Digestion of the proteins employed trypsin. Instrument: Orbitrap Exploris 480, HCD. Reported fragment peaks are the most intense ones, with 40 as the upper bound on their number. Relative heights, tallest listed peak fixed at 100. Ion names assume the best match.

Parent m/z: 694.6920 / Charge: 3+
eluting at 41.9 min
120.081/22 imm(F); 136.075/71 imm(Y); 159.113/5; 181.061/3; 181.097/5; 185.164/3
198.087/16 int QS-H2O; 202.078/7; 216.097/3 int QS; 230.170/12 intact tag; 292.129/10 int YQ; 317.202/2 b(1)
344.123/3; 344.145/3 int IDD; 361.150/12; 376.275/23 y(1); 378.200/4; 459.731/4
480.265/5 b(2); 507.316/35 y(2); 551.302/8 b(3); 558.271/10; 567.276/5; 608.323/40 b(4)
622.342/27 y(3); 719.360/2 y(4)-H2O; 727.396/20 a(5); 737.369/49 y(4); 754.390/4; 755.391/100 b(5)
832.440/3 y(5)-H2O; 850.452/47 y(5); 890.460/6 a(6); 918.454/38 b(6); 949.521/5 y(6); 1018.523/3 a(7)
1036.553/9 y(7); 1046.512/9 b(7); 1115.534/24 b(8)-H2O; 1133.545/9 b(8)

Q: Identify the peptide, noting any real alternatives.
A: [+229.1629]-SYAGFYQSVIDDMK[+229.1629] (near certain)

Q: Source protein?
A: Isocitrate dehydrogenase [NADP] (EG352_06005, A0AAD1DVL9, Chryseobacterium indologenes), residues 380 to 393 (not unique: other genes encoding it, 5).

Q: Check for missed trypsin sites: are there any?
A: Missed cleavages: none.